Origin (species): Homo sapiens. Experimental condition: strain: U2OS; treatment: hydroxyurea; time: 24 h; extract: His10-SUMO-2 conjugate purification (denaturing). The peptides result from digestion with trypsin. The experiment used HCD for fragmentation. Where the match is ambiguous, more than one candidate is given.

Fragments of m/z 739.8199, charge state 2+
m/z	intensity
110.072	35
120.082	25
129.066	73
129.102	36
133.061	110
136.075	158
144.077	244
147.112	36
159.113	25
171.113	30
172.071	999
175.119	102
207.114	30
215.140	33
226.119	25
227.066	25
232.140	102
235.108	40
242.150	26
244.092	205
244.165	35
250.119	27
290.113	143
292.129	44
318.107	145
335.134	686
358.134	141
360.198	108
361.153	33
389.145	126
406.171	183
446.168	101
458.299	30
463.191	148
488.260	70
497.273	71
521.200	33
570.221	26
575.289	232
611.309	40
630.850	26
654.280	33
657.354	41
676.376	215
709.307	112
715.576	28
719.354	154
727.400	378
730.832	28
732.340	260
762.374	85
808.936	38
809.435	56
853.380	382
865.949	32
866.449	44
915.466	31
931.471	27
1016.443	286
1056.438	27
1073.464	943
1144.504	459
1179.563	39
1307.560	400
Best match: (+43.01)-QYAGYDYSQQGR
Reliability: 99%
PTMs: carbamylation on the N-terminus; Backbone bonds with an ion: 10 of 11; Species: Homo sapiens; Measured neutral mass: 1477.625 Da; Order not shown by the fragments: D6-Y7
Ions assigned:
- 129.066: int AG
- 136.075: imm. Y
- 144.077: a1
- 172.071: b1
- 175.119: y1
- 207.114: int YA-28
- 232.140: y2
- 235.108: int YA
- 292.129: int YAG
- 318.107: b2-17
- 335.134: b2
- 360.198: y3
- 389.145: b3-17
- 406.171: b3
- 446.168: b4-17
- 463.191: b4
- 488.260: y4
- 575.289: y5
- 654.280: y11^2
- 853.380: y7
- 1016.443: y8
- 1056.438: y9-17
- 1073.464: y9
- 1144.504: y10
- 1307.560: y11